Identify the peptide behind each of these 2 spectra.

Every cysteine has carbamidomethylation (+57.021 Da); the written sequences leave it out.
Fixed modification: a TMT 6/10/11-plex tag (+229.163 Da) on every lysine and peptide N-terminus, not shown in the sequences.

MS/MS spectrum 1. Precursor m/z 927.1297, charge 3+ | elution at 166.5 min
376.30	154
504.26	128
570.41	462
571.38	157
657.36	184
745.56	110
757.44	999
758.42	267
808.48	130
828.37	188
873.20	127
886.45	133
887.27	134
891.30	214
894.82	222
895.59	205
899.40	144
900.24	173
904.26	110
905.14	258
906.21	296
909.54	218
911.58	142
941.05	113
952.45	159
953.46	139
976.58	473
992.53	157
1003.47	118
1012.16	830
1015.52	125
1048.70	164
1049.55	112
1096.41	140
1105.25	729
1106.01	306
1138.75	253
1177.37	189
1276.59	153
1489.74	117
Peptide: EFSSQLAGQVNVEM[+15.9949]DAAPGVDLTR [strong]
Intensity explained: 45%
Order not fixed by the main ion series: E1-Q5, L6-A7, G8-V10, N11-V12, E13-D15, P18-V20, D21-R24
Peak labels: 504.26 y4 | 745.56 b12^2+ | 757.44 y7 | 758.42 y7 M+1 | 808.48 b5 | 828.37 y8 | 894.82 y17^2+ | 899.40 y9 | 941.05 b15^2+ | 976.58 b16^2+ | 992.53 b7 | 1012.16 b17^2+ | 1138.75 b20^2+ | 1276.59 b10 | 1489.74 b12

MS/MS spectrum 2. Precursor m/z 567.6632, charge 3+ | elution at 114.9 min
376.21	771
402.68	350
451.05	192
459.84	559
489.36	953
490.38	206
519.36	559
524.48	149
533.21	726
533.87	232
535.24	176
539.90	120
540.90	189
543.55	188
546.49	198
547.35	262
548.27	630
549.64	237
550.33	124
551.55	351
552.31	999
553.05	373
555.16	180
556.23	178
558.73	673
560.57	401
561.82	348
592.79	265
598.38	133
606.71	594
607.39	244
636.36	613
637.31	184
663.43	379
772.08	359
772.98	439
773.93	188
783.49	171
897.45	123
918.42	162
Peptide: RSTTENFFLK [very strong]
Intensity explained: 42%
Order not fixed by the main ion series: R1-E5
Peak labels: 376.21 y1 | 402.68 b5^2+ | 459.84 b6^2+ | 489.36 y2 | 490.38 y2 M+1 | 524.48 b7-H2O^2+ | 533.21 b7^2+ | 606.71 b8^2+ | 636.36 y3 | 637.31 y3 M+1 | 663.43 b9^2+ | 783.49 y4 | 897.45 y5 | 918.42 b6

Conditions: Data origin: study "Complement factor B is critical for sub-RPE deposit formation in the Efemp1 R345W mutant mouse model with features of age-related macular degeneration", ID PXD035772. Sample origin: Mus musculus. Protease: trypsin. MS2 spectra: CID, acquired on Orbitrap Fusion Lumos. Fragment tolerance: 0.5 m/z.